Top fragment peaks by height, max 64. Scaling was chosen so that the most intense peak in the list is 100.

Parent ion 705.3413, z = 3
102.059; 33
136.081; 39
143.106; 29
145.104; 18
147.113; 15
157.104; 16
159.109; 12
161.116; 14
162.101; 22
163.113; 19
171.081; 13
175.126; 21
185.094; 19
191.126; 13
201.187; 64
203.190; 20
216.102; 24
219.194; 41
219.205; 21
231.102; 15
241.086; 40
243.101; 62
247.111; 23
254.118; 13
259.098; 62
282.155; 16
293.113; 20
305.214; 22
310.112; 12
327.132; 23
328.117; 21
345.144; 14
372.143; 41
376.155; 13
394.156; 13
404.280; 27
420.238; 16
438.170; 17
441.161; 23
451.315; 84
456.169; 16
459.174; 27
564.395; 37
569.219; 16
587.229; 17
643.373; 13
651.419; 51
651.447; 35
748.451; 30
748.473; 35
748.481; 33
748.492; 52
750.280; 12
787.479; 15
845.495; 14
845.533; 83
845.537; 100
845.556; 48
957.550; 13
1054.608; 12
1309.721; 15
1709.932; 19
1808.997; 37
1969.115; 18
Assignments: y(1) +K(+304.21) 451.32, y(2) +L 564.40, y(3) +S 651.45, y(4) +P 748.49, y(5) +P 845.54, b(2) +(+42.01)-AE 243.10, b(3) +E 372.14, b(4) +S 459.17, b(5) +Q 587.23, b(6) +Y 750.28, b(4)-H2O 441.16, b(5)-H2O 569.22, int ESQ-H2O 327.13, int ESQ 345.14, intact tag 305.21
Suggested sequence: (+42.01)-AEESQYETSTTPPSLK(+304.21)
Confidence in the match: 99%
Mods: acetylation on the N-terminus and an iTRAQ 8-plex tag on K16; Chemical formula: C84[13C]7H144N21[15N]O35; Error: -16.5 ppm; Explained intensity: 32%; Backbone bonds with an ion: 10 of 15; Residues the ladder does not order: A1-E2, E7-T11

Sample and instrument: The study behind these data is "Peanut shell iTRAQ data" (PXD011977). Material from Arachis hypogaea was analysed. Sample details: run type: fraction series; material: shell; extract: high-pH reversed-phase peptide fraction; itraq channels: mixed treatment conditions. The protease here was trypsin. Acquisition was done on TripleTOF 5600.